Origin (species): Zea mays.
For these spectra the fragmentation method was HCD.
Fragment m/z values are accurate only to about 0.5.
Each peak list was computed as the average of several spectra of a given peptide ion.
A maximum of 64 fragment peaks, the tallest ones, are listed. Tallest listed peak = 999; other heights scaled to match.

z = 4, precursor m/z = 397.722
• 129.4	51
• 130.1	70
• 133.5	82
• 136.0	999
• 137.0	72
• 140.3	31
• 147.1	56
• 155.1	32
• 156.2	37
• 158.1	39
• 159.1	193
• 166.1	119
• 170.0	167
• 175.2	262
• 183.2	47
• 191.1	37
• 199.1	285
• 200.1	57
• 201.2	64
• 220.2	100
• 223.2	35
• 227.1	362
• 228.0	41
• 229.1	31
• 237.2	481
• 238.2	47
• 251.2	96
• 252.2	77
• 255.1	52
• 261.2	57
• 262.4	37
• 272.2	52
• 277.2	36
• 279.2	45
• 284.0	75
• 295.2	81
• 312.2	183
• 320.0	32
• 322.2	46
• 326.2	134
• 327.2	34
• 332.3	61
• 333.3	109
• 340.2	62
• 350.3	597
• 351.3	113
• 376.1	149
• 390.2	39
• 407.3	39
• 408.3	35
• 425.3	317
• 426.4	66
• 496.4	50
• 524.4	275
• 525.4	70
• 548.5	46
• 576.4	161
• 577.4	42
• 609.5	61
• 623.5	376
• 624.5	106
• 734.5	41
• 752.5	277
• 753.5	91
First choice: VHLPEYPEVVIHR
Match confidence: near certain, 99%
Modifications: none | Molecular formula: C74H114N20O19 | Calculated mass: 1586.8569 Da | Matched intensity: 57%
Matched peaks:
• 129.4	51 (?)
• 130.1	70 (?)
• 133.5	82 (?)
• 136.0	999 (imm Y)
• 137.0	72 (?)
• 140.3	31 (?)
• 147.1	56 (?)
• 155.1	32 (?)
• 156.2	37 (?)
• 158.1	39 (?)
• 159.1	193 (?)
• 166.1	119 (?)
• 170.0	167 (?)
• 175.2	262 (y1)
• 183.2	47 (?)
• 191.1	37 (?)
• 199.1	285 (?)
• 200.1	57 (?)
• 201.2	64 (?)
• 220.2	100 (?)
• 223.2	35 (?)
• 227.1	362 (?)
• 228.0	41 (?)
• 229.1	31 (?)
• 237.2	481 (b2)
• 238.2	47 (?)
• 251.2	96 (?)
• 252.2	77 (?)
• 255.1	52 (?)
• 261.2	57 (?)
• 262.4	37 (?)
• 272.2	52 (?)
• 277.2	36 (?)
• 279.2	45 (?)
• 284.0	75 (?)
• 295.2	81 (y2-NH3)
• 312.2	183 (y2)
• 320.0	32 (?)
• 322.2	46 (?)
• 326.2	134 (?)
• 327.2	34 (?)
• 332.3	61 (?)
• 333.3	109 (?)
• 340.2	62 (?)
• 350.3	597 (b3)
• 351.3	113 (b3 iso1)
• 376.1	149 (?)
• 390.2	39 (?)
• 407.3	39 (y3-H2O)
• 408.3	35 (?)
• 425.3	317 (y3)
• 426.4	66 (y3 iso1)
• 496.4	50 (?)
• 524.4	275 (y4)
• 525.4	70 (y4 iso1)
• 548.5	46 (?)
• 576.4	161 (b5)
• 577.4	42 (b5 iso1)
• 609.5	61 (?)
• 623.5	376 (y5)
• 624.5	106 (y5 iso1)
• 734.5	41 (?)
• 752.5	277 (y6)
• 753.5	91 (y6 iso1)